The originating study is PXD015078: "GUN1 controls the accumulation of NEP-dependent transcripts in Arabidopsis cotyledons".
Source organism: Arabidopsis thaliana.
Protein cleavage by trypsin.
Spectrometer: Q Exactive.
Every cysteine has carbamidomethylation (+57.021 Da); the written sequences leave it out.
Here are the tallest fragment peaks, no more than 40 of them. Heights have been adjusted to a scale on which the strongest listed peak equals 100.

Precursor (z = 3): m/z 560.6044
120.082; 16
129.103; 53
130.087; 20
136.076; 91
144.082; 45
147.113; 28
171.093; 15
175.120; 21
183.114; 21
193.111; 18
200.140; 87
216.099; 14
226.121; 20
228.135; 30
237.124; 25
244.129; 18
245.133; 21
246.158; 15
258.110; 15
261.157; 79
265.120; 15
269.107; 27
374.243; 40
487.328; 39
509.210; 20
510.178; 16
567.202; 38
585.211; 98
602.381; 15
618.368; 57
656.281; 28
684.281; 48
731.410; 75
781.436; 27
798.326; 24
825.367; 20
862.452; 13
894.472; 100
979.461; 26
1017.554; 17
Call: HMDGSGVNTYMLINK - near certain
Formula: C71H114N20O23S2 | Precursor error: +6.3 ppm | Intensity explained: 66% | Backbone bonds with an ion: 10 of 14 | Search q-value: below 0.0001 | Residues whose order the peaks leave open: H1-M2, D3-G6
Ions assigned:
120.082; 16 unknown
129.103; 53 y1-H2O
130.087; 20 y1-NH3
136.076; 91 immonium Y
144.082; 45 unknown
147.113; 28 y1
171.093; 15 unknown
175.120; 21 unknown
183.114; 21 unknown
193.111; 18 unknown
200.140; 87 IN-CO internal
216.099; 14 NT internal
226.121; 20 unknown
228.135; 30 IN internal
237.124; 25 TY-CO internal
244.129; 18 y2-NH3
245.133; 21 ML internal
246.158; 15 unknown
258.110; 15 unknown
261.157; 79 y2
265.120; 15 TY internal
269.107; 27 b2
374.243; 40 y3
487.328; 39 y4
509.210; 20 unknown
510.178; 16 b5-H2O
567.202; 38 b6-H2O
585.211; 98 b6
602.381; 15 unknown
618.368; 57 y5
656.281; 28 a7
684.281; 48 b7
731.410; 75 unknown
781.436; 27 y6
798.326; 24 b8
825.367; 20 unknown
862.452; 13 unknown
894.472; 100 unknown
979.461; 26 unknown
1017.554; 17 unknown